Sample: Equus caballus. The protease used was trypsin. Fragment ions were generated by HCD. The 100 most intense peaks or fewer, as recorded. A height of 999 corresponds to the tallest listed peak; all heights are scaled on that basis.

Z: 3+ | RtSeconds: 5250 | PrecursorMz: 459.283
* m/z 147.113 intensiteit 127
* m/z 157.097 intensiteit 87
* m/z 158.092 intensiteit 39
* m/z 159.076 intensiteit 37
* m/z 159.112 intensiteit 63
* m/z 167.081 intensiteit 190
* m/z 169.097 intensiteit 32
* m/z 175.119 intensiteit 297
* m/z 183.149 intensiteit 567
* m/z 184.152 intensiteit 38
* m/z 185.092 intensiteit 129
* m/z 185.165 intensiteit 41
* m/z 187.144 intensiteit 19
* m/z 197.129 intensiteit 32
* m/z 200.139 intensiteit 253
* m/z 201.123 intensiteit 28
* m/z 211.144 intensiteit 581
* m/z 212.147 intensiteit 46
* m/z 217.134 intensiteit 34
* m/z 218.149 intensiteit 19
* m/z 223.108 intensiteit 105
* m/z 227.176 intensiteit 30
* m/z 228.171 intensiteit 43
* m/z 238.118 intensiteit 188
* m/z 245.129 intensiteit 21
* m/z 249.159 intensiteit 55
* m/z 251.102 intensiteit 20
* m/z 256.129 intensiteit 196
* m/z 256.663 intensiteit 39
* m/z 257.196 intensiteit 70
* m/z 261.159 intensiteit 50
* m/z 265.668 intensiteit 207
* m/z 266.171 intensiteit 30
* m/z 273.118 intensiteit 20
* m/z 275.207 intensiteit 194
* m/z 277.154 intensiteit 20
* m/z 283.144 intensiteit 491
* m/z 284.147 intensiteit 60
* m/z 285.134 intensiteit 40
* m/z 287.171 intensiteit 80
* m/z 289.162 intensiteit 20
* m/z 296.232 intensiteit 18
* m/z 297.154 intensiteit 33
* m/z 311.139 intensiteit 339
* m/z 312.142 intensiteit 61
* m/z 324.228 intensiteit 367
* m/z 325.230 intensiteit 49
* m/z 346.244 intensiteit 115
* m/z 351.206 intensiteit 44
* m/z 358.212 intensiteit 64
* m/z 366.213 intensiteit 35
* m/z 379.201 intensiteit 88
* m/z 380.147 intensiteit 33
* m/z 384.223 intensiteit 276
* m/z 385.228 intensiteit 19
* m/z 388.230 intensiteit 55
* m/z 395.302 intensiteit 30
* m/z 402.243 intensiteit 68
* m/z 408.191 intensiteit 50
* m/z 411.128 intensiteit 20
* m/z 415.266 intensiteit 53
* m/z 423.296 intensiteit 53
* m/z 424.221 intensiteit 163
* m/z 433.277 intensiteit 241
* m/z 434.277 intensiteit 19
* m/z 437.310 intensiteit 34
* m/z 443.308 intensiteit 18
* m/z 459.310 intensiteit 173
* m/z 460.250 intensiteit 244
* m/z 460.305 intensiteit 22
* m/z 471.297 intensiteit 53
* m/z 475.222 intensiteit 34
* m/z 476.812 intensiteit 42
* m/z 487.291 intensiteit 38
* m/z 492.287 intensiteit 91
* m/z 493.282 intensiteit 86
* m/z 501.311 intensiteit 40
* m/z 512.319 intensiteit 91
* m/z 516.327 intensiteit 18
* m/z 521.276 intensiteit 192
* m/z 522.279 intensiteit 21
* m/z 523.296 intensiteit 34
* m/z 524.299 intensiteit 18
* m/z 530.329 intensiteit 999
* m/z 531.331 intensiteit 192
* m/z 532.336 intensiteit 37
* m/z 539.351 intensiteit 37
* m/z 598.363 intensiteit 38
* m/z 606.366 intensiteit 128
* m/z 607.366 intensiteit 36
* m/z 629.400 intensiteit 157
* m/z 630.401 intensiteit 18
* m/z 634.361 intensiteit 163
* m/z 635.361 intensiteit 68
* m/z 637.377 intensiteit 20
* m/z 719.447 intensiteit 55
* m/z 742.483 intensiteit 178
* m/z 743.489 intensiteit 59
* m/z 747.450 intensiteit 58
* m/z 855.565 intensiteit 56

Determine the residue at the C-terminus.
Lysine, written K.

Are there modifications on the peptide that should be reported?
No, none.

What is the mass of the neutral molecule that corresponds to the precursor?
From (m/z − 1.00728) × 3 we get 1374.827 Da.

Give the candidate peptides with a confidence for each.
  FYLPILVPSAKK | very high, 99%

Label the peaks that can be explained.
- 147.113: y1
- 157.097: PS-CO internal
- 159.076: SA internal
- 167.081: PS-H2O internal
- 183.149: LP-CO internal
- 184.152: LP-CO internal iso1
- 185.092: PS internal
- 197.129: VP internal
- 200.139: AK internal
- 211.144: LP internal
- 212.147: LP internal iso1
- 227.176: IL internal
- 238.118: PSA-H2O internal
- 249.159: YL-CO internal
- 256.129: PSA internal
- 256.663: y5-H2O++
- 257.196: y2-H2O
- 265.668: y5++
- 266.171: y5++ iso1
- 275.207: y2
- 277.154: YL internal
- 283.144: a2
- 284.147: a2 iso1
- 287.171: SAK internal
- 311.139: b2
- 312.142: b2 iso1
- 324.228: LPI internal
- 325.230: LPI internal iso1
- 346.244: y3
- 384.223: PSAK internal
- 385.228: PSAK internal iso1
- 415.266: y4-H2O
- 423.296: PILV internal
- 424.221: b3
- 433.277: y4
- 434.277: y4 iso1
- 437.310: LPIL internal
- 476.812: y9++
- 487.291: YLPI internal
- 493.282: a4
- 512.319: y5-H2O
- 521.276: b4
- 522.279: b4 iso1
- 530.329: y5
- 531.331: y5 iso1
- 532.336: y5 iso2
- 606.366: b11-H2O++
- 629.400: y6
- 630.401: y6 iso1
- 634.361: b5
- 635.361: b5 iso1
- 719.447: a6
- 742.483: y7
- 743.489: y7 iso1
- 747.450: b6
- 855.565: y8

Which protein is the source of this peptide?
Glycosyltransferase 8 domain-containing protein 1 (GLT8D1, A0A9L0TK73), residues 298 to 309.

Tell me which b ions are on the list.
b2, b3, b4, b5 and b6.

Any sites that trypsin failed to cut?
Uncut after K11; total 1.

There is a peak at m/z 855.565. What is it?
The ion observed at m/z 855.565 is y8. It represents the last 8 residues (ILVPSAKK), charge 1+.